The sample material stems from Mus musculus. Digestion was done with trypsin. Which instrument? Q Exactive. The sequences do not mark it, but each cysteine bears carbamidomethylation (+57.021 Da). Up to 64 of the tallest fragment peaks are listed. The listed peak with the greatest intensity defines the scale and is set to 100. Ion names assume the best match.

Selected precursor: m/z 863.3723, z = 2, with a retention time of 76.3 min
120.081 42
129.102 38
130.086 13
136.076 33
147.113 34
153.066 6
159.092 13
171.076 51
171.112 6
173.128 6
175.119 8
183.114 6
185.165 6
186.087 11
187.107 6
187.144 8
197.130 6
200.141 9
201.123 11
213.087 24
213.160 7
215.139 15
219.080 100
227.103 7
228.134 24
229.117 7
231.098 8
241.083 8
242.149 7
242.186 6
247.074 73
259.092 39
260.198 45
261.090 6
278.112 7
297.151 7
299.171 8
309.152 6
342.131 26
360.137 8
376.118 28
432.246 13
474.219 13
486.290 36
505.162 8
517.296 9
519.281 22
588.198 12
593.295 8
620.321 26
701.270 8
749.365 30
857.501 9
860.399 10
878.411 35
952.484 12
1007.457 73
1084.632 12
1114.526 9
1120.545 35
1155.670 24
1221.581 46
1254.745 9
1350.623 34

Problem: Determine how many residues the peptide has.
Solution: Residue count: 15.

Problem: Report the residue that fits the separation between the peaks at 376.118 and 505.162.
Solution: Here the gap is 129.044, a match for glutamate (E) with its residue mass of 129.043.

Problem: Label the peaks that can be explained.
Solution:
147.113  y(1)
260.198  y(2)
432.246  y(4)
519.281  y(5)
620.321  y(6)
749.365  y(7)
878.411  y(8)
1007.457  y(9)
1120.545  y(10)
1221.581  y(11)
1350.623  y(12)
247.074  b(2)
376.118  b(3)
505.162  b(4)
129.102  y(1)-H2O
130.086  y(1)-NH3
242.186  y(2)-H2O
860.399  y(8)-H2O
588.198  b(5)-H2O
701.270  b(6)-H2O
219.080  a(2)
187.144  internal TI-CO
197.130  internal TI-H2O
201.123  internal DL-CO
213.087  internal ET-H2O
215.139  internal TI
229.117  internal DL
231.098  internal ET
241.083  internal EE-H2O
259.092  internal EE
261.090  internal ME

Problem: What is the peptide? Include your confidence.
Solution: DMEETIEEETSGDLK
Certainty: 99%

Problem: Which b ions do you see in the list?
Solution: b2, b3 and b4.

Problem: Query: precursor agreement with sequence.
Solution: We calculate m/z 863.3722, so the error is +0.1 ppm.